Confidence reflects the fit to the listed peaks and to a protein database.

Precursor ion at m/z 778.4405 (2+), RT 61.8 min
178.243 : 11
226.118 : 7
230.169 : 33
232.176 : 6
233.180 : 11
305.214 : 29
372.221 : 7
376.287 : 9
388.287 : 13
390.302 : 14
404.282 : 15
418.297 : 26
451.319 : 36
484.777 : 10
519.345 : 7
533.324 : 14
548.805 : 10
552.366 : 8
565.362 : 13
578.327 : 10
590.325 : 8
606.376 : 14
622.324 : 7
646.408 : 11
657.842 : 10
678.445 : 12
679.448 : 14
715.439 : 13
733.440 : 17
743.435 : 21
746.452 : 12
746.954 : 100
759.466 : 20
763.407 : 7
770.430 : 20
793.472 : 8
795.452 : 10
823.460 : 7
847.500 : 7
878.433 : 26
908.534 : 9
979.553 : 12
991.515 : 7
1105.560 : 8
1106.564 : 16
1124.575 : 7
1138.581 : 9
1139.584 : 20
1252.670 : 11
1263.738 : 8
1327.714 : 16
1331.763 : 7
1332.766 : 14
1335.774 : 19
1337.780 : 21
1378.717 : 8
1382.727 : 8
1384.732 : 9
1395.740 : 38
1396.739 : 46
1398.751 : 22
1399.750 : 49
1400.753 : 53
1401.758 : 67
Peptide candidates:
- (tmtpro)-LC(cam)GQDLNK(tmtpro) - 99%
Calculated mass: 1554.8685 Da
Share of listed intensity explained: 18%
Backbone bonds with an ion: 6 of 7
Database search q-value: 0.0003
Protein: UDP-N-acetylglucosamine--dolichyl-phosphate N-acetylglucosaminephosphotransferase (DPAGT1, Q9H3H5)
Species: Homo sapiens
Neutral mass: 1554.866 Da
Order taken from the database: G3-Q4
Assigned peaks:
  451.32 y1 +K(tmtpro)
  565.36 y2 +N
  678.45 y3 +L
  793.47 y4 +D
  1138.58 y7 +C(cam)GQ
  418.30 b1 +(tmtpro)-L
  578.33 b2 +C(cam)
  763.41 b4 +GQ
  878.43 b5 +D
  991.52 b6 +L
  1105.56 b7 +N
  390.30 a1
  305.21 intact tag
Probable co-eluting peptide: (tmtpro)-TLSHPQQM(ox)ALLDQTK(tmtpro)/3 at m/z 779.10, with b2 519.35, y2 552.37, b3 606.38, b4 743.44, y4 795.45, y5 908.53

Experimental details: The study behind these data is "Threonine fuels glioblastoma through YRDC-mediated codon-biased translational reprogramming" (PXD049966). The sample was obtained from Homo sapiens. Experimental condition: strain: GSC456; material: glioblastoma stem cells; health: glioblastoma; fraction: 04. Proteins were subjected to digestion with trypsin. Fragmentation: HCD; instrument: Orbitrap Fusion Lumos.